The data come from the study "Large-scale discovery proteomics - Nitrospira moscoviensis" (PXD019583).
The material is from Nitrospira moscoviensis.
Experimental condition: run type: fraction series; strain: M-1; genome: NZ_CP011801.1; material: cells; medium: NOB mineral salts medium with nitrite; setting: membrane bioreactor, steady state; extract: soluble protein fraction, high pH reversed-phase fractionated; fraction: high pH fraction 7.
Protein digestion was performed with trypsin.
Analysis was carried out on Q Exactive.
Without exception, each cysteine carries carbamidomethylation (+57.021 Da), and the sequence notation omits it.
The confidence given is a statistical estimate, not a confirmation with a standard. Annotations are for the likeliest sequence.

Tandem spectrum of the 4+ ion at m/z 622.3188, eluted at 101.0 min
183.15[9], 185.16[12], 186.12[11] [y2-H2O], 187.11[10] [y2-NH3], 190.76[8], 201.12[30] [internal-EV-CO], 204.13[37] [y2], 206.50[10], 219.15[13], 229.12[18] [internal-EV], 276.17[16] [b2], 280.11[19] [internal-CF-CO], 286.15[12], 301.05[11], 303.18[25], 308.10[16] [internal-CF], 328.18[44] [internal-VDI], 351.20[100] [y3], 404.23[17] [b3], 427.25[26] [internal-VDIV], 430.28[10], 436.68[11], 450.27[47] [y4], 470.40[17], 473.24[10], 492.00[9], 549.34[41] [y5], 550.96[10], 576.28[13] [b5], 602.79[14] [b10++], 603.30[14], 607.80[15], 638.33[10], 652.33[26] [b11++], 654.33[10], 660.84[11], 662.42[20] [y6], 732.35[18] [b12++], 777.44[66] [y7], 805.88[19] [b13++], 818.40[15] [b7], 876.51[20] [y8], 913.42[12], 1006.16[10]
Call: FKQGDELKEEVCFVDIVVFGK
Assignment confidence: high
Formula: C114H176N26O34S
Bond coverage: 14 of 20
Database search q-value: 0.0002
Source protein: Single-stranded DNA-binding protein (ssb, A0A0K2G806)
Taxon: Nitrospira moscoviensis
Measured neutral mass: 2485.246 Da
Order not fixed by the main ion series: F1-K2, G4-D5, E6-L7, K8-E10, G20-K21